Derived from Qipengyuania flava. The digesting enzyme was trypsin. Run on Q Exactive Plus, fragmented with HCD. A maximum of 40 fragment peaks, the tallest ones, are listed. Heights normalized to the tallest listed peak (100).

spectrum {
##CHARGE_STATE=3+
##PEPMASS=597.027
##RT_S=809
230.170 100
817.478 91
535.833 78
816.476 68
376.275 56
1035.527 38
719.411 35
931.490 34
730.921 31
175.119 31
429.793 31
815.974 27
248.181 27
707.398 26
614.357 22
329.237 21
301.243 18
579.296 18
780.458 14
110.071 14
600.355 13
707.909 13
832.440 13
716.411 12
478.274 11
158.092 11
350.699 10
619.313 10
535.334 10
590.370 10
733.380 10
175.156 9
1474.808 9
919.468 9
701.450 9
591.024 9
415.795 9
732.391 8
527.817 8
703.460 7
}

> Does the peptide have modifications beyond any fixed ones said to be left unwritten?
Yes, specifically a TMT 6/10/11-plex tag on the N-terminus, a TMT 6/10/11-plex tag on K4 and a TMT 6/10/11-plex tag on K10.

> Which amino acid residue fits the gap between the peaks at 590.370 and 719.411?
Difference 129.041, in line with glutamate (E) (residue mass 129.043).

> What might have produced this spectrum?
[TMT6plex]-VTAK[TMT6plex]PDEVDK[TMT6plex]
How sure: 99%
Competing matches: -

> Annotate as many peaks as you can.
376.275: y1, 590.370: y3, 719.411: y4, 931.490: y6, 730.921: y9^2+, 329.237: b1, 429.793: b4^2+, 535.833: b6^2+, 600.355: b7^2+, 707.398: b9^2+, 301.243: a1, 591.024: parent-H2O^3+, 230.170: tag ion

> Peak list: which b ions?
b1, b4, b6, b7 and b9.

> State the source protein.
Insulinase family protein (D0Y83_05665, A0A5P6NA43), residues 908 to 917 (shared; other genes: 1).

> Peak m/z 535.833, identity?
The peak at m/z 535.833 is assigned to b6^2+, which represents the first 6 residues (VTAKPD), charge 2+.